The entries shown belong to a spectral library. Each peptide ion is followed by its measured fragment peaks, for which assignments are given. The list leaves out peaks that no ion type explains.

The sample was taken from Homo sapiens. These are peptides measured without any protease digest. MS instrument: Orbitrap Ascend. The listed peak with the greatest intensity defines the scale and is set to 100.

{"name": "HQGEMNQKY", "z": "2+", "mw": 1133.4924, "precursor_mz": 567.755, "ms2": [[110.071, 15, "immonium H"], [136.076, 4, "immonium Y"], [182.081, 4, "y1"], [249.099, 8, "b2-NH3"], [266.125, 12, "b2"], [310.176, 5, "y2"], [452.189, 8, "b4"], [559.245, 6, "precursor-NH3^2"], [583.231, 7, "b5"], [697.274, 14, "b6"], [808.308, 7, "b7-NH3"], [825.329, 33, "b7"], [869.384, 22, "y7"], [980.415, 7, "y8-NH3"], [1134.503, 100, "precursor"]]}
Confidence in the match: 99%

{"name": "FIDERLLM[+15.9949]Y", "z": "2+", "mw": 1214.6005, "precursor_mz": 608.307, "ms2": [[120.081, 64, "immonium F"], [136.076, 20, "immonium Y"], [182.082, 12, "y1"], [233.165, 62, "a2"], [261.159, 7, "b2"], [265.118, 5, "y2-CH4SO"], [329.117, 16, "y2"], [661.329, 4, "b5"], [776.427, 8, "y6-CH4SO"], [840.426, 9, "y6"], [859.503, 5, "a7"], [887.501, 28, "b7"], [891.460, 47, "y7-CH4SO"], [937.440, 4, "y7-H2O"], [955.457, 100, "y7"], [1034.530, 11, "b8"], [1068.538, 16, "y8"]]}
Confidence in the match: 99%